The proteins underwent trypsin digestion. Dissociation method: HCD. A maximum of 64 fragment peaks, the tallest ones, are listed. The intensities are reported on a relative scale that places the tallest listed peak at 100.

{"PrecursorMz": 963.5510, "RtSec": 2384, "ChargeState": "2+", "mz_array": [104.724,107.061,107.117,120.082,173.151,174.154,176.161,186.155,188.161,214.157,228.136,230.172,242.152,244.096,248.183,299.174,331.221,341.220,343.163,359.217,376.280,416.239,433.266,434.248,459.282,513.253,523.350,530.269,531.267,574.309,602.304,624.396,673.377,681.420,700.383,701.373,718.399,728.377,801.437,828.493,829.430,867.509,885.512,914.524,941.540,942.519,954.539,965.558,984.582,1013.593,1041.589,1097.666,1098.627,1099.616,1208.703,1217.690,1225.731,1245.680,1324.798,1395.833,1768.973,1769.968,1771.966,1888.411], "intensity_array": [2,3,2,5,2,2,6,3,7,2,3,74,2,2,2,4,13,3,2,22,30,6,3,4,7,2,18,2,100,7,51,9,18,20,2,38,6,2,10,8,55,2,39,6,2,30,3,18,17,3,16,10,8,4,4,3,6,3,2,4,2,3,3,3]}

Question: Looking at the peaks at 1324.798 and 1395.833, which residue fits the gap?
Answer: Observed 71.035, residue mass 71.037, matched to alanine (A).

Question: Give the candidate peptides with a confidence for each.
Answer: (+229.16)-EGDAVQLVGFGTFK(+229.16), 99%

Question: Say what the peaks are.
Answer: b3 at 531.267, whole tag at 230.172, b6 at 829.430, b4 at 602.304, y6 at 885.512, b5 at 701.373, y1 at 376.280, b7 at 942.519, b1 at 359.217, y4 at 681.420, y2 at 523.350, a5 at 673.377, y7 at 984.582, b8 at 1041.589, a1 at 331.221, a6 at 801.437, y8 at 1097.666, y3 at 624.396, y5 at 828.493, a4 at 574.309, a7 at 914.524, y9 at 1225.731, b2 at 416.239, imm(F) at 120.082, y9-NH3 at 1208.703, internal-AVQ at 299.174, y11 at 1395.833, p-H2O²⁺ at 954.539, b10 at 1245.680, internal-VQL at 341.220, internal-VQ at 228.136, a8 at 1013.593, a10 at 1217.690, internal-GDA at 244.096, internal-QL-CO at 214.157, y6-H2O at 867.509, internal-QL at 242.152, internal-GDAV at 343.163, b3-H2O at 513.253, y10 at 1324.798

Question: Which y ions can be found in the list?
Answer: y1, y2, y3, y4, y5, y6, y7, y8, y9, y10 and y11.

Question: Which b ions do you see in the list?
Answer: b1, b2, b3, b4, b5, b6, b7, b8 and b10.